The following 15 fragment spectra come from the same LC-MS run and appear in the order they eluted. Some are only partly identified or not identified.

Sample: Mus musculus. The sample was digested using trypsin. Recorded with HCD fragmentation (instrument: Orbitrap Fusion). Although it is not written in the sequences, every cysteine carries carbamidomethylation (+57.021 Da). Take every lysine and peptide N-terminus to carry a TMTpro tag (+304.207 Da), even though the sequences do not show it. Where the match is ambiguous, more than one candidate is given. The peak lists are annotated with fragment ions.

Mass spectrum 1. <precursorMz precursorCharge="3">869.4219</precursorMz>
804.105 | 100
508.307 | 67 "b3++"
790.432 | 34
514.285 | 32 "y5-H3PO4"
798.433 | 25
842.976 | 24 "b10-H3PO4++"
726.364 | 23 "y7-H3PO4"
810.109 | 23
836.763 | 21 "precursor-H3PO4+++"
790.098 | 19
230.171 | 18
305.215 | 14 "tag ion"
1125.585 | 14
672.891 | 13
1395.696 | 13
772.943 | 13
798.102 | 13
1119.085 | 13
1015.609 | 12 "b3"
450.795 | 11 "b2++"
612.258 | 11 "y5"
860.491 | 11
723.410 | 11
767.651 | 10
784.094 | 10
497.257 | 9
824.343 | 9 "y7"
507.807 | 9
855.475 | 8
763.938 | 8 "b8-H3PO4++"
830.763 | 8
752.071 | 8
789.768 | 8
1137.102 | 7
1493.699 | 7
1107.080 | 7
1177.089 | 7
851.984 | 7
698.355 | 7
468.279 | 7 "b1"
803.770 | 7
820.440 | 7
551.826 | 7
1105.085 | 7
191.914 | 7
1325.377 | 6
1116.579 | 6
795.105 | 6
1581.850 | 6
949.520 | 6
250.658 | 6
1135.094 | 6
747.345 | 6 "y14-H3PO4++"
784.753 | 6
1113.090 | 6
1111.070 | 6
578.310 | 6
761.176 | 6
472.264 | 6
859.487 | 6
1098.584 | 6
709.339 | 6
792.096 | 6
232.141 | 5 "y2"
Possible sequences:
* YKN[Deamidated]S[Phospho]LETVGTPDS[Phospho]GRGR - 80%

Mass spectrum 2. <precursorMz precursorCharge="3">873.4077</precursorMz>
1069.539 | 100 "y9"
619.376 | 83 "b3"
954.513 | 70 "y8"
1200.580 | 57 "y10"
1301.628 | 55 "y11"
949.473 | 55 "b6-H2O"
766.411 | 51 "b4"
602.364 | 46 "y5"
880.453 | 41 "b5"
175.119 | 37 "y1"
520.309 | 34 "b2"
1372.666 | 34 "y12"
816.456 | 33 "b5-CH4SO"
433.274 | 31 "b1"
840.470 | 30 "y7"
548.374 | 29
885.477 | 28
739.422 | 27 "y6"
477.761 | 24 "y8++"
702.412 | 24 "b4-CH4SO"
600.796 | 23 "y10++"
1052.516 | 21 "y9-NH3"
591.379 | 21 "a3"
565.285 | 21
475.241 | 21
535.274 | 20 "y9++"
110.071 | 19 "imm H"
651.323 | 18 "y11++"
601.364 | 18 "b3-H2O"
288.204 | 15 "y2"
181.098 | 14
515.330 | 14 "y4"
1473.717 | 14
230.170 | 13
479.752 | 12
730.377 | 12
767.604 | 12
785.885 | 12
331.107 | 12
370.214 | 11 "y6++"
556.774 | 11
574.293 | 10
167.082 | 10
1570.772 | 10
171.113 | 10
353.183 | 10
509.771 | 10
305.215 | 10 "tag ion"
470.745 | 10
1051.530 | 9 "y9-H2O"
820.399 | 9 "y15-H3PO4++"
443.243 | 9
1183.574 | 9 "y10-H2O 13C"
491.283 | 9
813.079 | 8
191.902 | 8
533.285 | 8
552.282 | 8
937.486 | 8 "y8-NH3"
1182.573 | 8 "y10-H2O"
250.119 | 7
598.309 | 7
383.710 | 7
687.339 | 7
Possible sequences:
* QSVM[Oxidation]NSPT[Phospho]ATMN[Deamidated]NTHSNILR isolated at M+1 - 90%
Share of listed intensity explained: 75%; Residues whose order the peaks leave open: S6-T8, N17-I18

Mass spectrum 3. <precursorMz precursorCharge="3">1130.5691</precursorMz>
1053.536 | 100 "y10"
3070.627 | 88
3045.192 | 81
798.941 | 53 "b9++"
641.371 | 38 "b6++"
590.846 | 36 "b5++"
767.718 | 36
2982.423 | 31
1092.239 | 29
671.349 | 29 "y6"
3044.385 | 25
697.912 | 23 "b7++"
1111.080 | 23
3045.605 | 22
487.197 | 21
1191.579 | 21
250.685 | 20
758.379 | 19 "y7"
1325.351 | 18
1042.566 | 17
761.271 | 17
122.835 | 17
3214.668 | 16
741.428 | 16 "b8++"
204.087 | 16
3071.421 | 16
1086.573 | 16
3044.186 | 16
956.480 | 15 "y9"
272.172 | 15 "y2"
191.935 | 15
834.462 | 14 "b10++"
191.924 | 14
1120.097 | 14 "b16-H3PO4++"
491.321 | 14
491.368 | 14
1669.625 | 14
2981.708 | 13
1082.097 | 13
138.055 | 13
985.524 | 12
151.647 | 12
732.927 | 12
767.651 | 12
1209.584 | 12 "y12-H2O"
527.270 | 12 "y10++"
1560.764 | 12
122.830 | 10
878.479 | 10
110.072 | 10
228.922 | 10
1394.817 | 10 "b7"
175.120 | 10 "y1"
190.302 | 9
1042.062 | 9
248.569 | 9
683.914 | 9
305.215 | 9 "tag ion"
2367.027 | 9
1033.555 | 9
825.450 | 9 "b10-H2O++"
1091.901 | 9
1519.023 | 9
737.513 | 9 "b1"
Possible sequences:
* KQAEDTISN[Deamidated]AS[Phospho]SQLSSPPTSPQSSPR - 75%
* KQAEDTISNASSQLSS[Phospho]PPTSPQSSPR isolated at M+1 - 10%

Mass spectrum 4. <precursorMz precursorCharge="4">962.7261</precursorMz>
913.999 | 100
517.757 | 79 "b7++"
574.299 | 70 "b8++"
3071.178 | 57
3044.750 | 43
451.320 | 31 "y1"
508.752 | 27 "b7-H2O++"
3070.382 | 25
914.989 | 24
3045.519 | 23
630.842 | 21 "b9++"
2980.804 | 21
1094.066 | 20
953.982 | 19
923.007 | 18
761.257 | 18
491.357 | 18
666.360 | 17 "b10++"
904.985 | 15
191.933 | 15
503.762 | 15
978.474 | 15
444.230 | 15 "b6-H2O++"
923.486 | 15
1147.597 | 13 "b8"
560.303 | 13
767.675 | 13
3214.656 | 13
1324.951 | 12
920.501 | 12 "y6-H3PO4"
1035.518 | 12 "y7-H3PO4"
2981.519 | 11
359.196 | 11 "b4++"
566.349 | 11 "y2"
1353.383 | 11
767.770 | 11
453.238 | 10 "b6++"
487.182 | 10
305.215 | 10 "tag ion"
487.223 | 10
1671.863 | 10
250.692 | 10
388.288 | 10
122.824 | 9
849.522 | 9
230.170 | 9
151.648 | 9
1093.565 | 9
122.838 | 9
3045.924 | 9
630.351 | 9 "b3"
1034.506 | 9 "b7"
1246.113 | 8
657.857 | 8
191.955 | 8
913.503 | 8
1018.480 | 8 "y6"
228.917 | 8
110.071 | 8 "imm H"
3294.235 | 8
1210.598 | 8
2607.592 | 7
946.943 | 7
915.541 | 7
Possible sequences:
* STHSSTELLASM[Oxidation]GSVDETKEN[Deamidated]GS[Phospho]VEDK - 75%
* STHSSTELLASM[Oxidation]GSVDETKENGS[Phospho]VEDK isolated at M+1 - 10%
Deamidation and a 13C precursor both add about 1 Da.

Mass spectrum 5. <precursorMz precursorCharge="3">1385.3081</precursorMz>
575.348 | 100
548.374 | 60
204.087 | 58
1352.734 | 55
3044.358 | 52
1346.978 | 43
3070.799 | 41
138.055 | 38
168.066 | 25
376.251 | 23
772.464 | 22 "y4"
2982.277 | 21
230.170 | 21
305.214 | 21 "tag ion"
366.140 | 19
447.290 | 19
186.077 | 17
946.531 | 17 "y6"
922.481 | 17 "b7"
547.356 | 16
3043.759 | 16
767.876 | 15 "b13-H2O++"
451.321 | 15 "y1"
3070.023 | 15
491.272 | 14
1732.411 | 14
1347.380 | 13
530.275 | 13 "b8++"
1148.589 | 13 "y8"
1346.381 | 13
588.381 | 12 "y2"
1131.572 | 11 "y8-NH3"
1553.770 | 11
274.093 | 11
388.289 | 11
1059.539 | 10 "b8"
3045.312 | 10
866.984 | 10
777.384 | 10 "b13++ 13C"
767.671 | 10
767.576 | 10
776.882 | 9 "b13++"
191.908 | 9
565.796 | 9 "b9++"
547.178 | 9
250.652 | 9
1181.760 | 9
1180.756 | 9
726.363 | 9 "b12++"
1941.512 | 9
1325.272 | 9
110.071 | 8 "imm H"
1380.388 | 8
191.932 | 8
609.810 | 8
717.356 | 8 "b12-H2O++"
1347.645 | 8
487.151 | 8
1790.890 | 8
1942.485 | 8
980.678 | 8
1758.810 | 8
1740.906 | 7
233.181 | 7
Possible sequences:
* GEGSSSLHASSFTPGTS[Phospho]PTSVSSLDEDSDSSPSHK isolated at M+1 - 20%
* GEGSSSLHAS[Phospho]SFTPGTSPTSVSSLDEDSDSSPSHK isolated at M+1 - 15%
* GEGSSSLHASSFT[Phospho]PGTSPTSVSSLDEDSDSSPSHK isolated at M+1 - 15%
* GEGSSSLHASS[Phospho]FTPGTSPTSVSSLDEDSDSSPSHK isolated at M+1 - 10%
These differ only in where the modification sits.

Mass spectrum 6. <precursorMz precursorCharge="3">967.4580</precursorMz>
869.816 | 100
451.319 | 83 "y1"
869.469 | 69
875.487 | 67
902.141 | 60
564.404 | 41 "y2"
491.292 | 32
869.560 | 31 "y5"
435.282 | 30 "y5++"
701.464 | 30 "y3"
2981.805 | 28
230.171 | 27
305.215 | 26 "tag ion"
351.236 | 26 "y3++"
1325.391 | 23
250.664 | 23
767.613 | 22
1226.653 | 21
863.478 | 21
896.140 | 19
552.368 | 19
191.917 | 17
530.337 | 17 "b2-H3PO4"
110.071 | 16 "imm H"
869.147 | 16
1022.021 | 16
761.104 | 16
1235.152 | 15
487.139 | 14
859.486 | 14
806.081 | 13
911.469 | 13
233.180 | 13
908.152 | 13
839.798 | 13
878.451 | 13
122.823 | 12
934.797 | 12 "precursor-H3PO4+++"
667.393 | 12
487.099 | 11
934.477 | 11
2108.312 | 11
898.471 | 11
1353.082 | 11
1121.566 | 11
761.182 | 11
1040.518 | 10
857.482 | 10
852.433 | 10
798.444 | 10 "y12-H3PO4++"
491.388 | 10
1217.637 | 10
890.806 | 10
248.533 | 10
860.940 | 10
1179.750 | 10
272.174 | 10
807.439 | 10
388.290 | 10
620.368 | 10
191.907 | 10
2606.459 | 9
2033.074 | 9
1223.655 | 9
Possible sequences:
* S[Phospho]RPSS[Phospho]DLNNSTLQS[Phospho]PAHLK - 25%
* SRPS[Phospho]S[Phospho]DLNNSTLQS[Phospho]PAHLK - 15%
* S[Phospho]RPS[Phospho]SDLNNSTLQS[Phospho]PAHLK - 10%
* S[Phospho]RPSS[Phospho]DLNNS[Phospho]TLQSPAHLK - 5%
These differ only in where the modification sits.

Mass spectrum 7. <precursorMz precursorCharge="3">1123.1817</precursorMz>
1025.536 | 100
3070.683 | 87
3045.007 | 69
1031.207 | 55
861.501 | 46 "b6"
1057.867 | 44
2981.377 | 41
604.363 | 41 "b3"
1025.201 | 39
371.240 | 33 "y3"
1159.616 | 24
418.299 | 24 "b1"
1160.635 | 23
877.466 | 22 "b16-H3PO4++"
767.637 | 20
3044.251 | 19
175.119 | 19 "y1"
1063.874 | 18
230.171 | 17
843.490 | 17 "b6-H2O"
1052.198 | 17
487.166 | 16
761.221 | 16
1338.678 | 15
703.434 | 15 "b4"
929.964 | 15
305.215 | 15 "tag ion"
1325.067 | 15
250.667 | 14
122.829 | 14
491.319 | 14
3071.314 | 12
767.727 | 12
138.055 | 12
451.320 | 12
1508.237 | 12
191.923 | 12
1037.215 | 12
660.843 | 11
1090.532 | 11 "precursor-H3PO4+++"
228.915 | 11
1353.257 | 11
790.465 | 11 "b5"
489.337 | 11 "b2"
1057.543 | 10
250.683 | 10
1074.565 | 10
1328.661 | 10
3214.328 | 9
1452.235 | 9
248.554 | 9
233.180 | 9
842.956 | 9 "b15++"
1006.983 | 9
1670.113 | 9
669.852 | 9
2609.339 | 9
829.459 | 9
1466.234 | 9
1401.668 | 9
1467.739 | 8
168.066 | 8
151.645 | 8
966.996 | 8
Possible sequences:
* LADVSAPSGGPPPPHS[Phospho]PYSGPPS[Phospho]RGS[Phospho]PVR - 25%
* LADVSAPSGGPPPPHS[Phospho]PYS[Phospho]GPPSRGS[Phospho]PVR - 20%
* LADVSAPS[Phospho]GGPPPPHS[Phospho]PYSGPPSRGS[Phospho]PVR - 10%
* LADVSAPSGGPPPPHS[Phospho]PY[Phospho]SGPPSRGS[Phospho]PVR - 10%
These differ only in where the modification sits.

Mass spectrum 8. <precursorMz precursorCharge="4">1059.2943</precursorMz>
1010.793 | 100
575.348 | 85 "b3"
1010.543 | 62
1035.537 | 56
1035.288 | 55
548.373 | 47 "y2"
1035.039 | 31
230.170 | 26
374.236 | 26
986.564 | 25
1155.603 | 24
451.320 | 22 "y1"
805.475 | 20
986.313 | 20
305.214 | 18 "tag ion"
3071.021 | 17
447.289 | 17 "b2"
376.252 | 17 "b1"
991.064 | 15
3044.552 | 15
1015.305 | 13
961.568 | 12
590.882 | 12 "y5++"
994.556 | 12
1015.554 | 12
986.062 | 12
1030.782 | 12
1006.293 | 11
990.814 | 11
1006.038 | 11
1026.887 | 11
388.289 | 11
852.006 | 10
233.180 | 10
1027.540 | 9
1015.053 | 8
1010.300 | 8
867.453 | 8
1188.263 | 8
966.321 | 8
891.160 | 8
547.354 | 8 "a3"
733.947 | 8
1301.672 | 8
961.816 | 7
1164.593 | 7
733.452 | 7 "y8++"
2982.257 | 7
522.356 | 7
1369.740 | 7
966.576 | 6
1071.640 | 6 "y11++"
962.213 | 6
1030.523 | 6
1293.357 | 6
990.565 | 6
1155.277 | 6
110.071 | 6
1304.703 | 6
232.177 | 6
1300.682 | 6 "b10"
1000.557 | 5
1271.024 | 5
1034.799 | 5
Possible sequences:
* AAQPPTETAES[Phospho]S[Phospho]QAEEEKDAVDEAKPK isolated at M+1 - 25%
* AAQPPT[Phospho]ETAES[Phospho]SQAEEEKDAVDEAKPK isolated at M+1 - 15%
* AAQPPT[Phospho]ETAESS[Phospho]QAEEEKDAVDEAKPK isolated at M+1 - 15%
* AAQPPT[Phospho]ET[Phospho]AESSQAEEEKDAVDEAKPK isolated at M+1 - 15%
These differ only in where the modification sits.

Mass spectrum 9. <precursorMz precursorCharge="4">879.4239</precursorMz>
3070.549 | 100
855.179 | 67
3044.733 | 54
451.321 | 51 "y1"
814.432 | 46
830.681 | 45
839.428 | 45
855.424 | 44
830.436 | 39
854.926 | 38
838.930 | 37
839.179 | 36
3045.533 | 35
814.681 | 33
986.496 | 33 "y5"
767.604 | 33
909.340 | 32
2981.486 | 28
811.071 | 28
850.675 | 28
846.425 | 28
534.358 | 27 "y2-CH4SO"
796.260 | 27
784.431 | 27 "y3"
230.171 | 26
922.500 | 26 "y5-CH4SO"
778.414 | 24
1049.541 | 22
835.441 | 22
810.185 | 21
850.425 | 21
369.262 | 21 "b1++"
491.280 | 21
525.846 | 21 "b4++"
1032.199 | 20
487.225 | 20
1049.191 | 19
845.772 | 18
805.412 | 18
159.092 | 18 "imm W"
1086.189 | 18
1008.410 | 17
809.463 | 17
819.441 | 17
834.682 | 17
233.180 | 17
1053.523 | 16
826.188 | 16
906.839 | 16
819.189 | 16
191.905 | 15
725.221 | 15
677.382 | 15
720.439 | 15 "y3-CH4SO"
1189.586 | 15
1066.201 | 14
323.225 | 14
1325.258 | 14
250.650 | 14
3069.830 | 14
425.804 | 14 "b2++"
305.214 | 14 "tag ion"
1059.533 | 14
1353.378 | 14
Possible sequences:
* KIAELEEERS[Phospho]QGS[Phospho]TSNSDWM[Oxidation]K isolated at M+1 - 15%
* KIAELEEERSQGS[Phospho]TS[Phospho]NSDWM[Oxidation]K isolated at M+1 - 10%
* KIAELEEERS[Phospho]QGSTS[Phospho]NSDWM[Oxidation]K isolated at M+1 - 10%
* KIAELEEERSQGS[Phospho]T[Phospho]SNSDWM[Oxidation]K isolated at M+1 - 10%
These differ only in where the modification sits.

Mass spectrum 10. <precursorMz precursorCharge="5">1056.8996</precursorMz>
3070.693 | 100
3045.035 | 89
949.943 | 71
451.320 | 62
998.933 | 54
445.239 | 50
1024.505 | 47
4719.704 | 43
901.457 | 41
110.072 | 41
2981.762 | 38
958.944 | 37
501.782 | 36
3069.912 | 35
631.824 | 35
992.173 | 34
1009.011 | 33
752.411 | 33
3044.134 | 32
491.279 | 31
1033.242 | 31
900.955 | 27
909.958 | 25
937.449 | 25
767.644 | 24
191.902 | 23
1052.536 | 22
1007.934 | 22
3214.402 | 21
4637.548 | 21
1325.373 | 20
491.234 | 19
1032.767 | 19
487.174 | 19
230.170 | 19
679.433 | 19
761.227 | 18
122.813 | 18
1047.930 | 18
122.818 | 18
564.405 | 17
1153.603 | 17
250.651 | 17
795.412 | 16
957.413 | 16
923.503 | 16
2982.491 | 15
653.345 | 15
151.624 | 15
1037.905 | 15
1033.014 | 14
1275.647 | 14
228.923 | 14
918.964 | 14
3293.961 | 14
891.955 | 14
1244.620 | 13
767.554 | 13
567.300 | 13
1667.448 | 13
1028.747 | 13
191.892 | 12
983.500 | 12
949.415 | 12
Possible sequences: no reliable match

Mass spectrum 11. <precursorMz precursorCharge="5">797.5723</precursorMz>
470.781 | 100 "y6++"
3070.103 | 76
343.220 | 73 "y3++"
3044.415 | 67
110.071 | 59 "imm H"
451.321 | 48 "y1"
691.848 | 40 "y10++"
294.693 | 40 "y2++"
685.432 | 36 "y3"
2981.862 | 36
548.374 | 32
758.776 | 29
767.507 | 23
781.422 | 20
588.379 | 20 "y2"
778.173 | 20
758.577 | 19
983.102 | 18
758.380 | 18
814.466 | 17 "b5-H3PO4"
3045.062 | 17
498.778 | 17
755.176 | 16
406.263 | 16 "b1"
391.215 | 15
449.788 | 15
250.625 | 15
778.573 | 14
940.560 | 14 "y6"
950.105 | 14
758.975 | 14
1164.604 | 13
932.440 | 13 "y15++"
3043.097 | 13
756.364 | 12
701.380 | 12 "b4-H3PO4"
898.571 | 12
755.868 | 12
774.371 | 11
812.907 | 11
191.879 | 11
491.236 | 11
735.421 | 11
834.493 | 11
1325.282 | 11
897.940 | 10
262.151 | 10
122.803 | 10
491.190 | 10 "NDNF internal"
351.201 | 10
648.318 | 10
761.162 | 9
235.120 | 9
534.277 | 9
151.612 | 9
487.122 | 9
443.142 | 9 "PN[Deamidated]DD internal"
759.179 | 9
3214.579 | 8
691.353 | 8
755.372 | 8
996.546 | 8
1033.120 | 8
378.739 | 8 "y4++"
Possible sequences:
* TPS[Phospho]ELHNDNFS[Phospho]LSTIAEGSHPN[Deamidated]DDPSAPHK - 30%
* TPS[Phospho]ELHN[Deamidated]DNFS[Phospho]LSTIAEGSHPNDDPSAPHK - 15%
* TPS[Phospho]ELHNDN[Deamidated]FS[Phospho]LSTIAEGSHPNDDPSAPHK - 15%
* TPS[Phospho]ELHNDNFS[Phospho]LSTIAEGSHPNDDPSAPHK isolated at M+1 - 10%
Deamidation and a 13C precursor both add about 1 Da.

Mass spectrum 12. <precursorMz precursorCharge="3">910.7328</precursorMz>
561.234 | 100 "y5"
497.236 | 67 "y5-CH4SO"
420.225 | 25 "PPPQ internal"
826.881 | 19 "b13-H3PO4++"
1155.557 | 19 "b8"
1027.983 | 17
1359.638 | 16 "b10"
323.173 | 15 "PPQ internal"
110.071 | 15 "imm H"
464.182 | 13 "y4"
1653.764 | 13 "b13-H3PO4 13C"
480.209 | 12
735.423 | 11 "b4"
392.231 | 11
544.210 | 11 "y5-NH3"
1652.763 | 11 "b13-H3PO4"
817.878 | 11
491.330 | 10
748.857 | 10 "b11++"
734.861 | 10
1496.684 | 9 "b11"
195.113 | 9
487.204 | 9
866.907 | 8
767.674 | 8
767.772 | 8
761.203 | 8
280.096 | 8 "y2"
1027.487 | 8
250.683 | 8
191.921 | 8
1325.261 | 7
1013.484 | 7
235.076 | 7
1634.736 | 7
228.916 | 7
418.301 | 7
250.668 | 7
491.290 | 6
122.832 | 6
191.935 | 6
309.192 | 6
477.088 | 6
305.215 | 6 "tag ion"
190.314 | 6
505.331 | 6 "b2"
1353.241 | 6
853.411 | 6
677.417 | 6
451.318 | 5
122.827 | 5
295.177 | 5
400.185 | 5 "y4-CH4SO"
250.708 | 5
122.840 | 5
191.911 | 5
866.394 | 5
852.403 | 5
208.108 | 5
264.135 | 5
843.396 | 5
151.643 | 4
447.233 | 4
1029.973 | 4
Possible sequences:
* SLTEMSSDFGHSS[Phospho]PPPQPPSM[Oxidation]N - 75%
* SLTEMSSDFGHS[Phospho]SPPPQPPSM[Oxidation]N - 15%
These differ only in where the modification sits.

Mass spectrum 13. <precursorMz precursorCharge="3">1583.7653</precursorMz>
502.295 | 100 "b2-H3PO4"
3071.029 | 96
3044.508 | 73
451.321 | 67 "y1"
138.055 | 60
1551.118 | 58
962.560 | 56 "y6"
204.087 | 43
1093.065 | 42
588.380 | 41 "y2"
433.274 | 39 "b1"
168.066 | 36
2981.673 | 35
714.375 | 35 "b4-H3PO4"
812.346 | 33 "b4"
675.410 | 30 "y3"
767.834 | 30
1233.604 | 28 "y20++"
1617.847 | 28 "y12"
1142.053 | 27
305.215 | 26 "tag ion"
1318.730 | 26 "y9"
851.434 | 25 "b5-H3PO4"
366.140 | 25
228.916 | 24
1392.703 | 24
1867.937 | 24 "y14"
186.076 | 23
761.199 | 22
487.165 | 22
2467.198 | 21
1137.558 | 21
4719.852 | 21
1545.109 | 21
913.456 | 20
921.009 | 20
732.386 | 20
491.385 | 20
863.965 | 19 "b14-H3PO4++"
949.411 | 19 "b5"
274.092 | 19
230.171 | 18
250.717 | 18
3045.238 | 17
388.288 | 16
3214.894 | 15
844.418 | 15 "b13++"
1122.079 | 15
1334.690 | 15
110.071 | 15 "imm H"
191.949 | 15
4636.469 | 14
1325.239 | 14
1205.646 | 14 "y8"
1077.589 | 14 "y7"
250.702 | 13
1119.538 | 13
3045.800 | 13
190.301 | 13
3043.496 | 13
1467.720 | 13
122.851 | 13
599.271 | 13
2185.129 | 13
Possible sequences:
* QS[Phospho]PDHPTLGASVLHITENGPTEVDYSPSDIQDSSLSHK isolated at M+2 - 85%
Share of listed intensity explained: 37%; Residues whose order the peaks leave open: S2-D4, P6-L13, H14-N18, G19-D24, Y25-S26, P27-D29, S33-L35

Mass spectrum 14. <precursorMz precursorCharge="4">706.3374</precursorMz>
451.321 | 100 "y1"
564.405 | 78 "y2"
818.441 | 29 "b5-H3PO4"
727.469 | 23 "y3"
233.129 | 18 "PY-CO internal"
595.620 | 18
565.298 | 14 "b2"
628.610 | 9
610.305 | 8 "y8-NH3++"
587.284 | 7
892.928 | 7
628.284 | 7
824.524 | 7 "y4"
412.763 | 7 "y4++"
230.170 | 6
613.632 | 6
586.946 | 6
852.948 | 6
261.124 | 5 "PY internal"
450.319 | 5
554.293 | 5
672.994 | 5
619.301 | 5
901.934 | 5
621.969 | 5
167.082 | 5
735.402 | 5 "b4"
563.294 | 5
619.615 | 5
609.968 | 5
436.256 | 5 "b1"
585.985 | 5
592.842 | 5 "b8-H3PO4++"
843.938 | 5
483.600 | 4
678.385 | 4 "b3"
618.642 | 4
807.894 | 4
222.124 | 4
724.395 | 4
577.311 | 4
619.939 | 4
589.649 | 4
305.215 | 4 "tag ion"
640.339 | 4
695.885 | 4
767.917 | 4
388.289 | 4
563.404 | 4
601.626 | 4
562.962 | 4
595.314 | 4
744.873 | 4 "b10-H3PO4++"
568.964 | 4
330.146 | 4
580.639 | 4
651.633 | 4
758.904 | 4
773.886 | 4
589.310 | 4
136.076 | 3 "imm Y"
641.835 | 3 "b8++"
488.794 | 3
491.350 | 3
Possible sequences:
* MELGT[Phospho]PLRHS[Phospho]GSTS[Phospho]PYLK - 60%
* MELGT[Phospho]PLRHS[Phospho]GS[Phospho]TSPYLK - 15%
* MELGT[Phospho]PLRHS[Phospho]GST[Phospho]SPYLK - 10%
* MELGT[Phospho]PLRHSGS[Phospho]TS[Phospho]PYLK - 10%
These differ only in where the modification sits.

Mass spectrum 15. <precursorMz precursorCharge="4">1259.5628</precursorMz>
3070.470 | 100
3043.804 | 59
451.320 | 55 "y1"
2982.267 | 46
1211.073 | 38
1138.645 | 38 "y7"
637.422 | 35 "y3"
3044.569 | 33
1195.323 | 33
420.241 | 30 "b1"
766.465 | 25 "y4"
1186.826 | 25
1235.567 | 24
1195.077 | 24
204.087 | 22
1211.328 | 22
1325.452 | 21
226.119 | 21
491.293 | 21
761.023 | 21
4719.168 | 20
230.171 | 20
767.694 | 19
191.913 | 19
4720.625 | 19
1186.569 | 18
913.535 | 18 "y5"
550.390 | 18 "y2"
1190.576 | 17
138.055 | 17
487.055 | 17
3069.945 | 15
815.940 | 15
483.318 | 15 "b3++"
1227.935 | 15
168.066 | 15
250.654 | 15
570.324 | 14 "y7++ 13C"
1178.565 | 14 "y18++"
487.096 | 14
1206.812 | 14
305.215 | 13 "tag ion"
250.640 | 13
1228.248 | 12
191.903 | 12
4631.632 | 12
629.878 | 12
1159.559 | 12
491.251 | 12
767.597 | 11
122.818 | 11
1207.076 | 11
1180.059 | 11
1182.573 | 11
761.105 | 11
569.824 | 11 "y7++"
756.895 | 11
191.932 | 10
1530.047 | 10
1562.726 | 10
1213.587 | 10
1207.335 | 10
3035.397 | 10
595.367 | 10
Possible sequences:
* DLKGPS[Phospho]S[Phospho]QEDESGGLEDS[Phospho]PDRGACSTPEM[Oxidation]PQFESVK - 15%
* DLKGPS[Phospho]SQEDES[Phospho]GGLEDS[Phospho]PDRGACSTPEM[Oxidation]PQFESVK - 10%
* DLKGPSS[Phospho]QEDES[Phospho]GGLEDS[Phospho]PDRGACSTPEM[Oxidation]PQFESVK - 10%
* DLKGPS[Phospho]SQEDESGGLEDS[Phospho]PDRGACST[Phospho]PEM[Oxidation]PQFESVK - 10%
These differ only in where the modification sits.